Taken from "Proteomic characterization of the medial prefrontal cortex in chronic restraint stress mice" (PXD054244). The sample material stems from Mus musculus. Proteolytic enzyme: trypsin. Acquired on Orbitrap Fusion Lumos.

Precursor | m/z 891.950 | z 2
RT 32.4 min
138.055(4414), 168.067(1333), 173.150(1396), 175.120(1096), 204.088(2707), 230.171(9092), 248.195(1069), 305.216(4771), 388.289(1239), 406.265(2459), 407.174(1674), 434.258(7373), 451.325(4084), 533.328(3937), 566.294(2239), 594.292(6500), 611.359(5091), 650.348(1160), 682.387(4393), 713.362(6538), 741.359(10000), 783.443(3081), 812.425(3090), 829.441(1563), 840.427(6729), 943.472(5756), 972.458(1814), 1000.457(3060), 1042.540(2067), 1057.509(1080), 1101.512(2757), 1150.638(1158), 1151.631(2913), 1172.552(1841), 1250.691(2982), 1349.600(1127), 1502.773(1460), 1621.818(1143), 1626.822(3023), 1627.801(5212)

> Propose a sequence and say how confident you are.
(+304.21)-EC(+57.02)FVC(+57.02)TAC(+57.02)K(+304.21) (prob. 0.99)

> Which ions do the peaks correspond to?
- 741.359: b3+
- 434.258: b1+
- 840.427: b4+
- 713.362: a3+
- 594.292: b2+
- 943.472: y5+
- 611.359: y2+
- 305.216: cleaved tag
- 682.387: y3+
- 451.325: y1+
- 783.443: y4+
- 1000.457: b5+
- 1101.512: b6+
- 406.265: a1+
- 566.294: a2+
- 1042.540: y6+
- 1172.552: b7+
- 407.174: int C(+57.02)FV

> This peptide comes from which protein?
Four and a half LIM domains protein 2 (Fhl2, O70433), residues 184 to 192.

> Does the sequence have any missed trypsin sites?
It has none.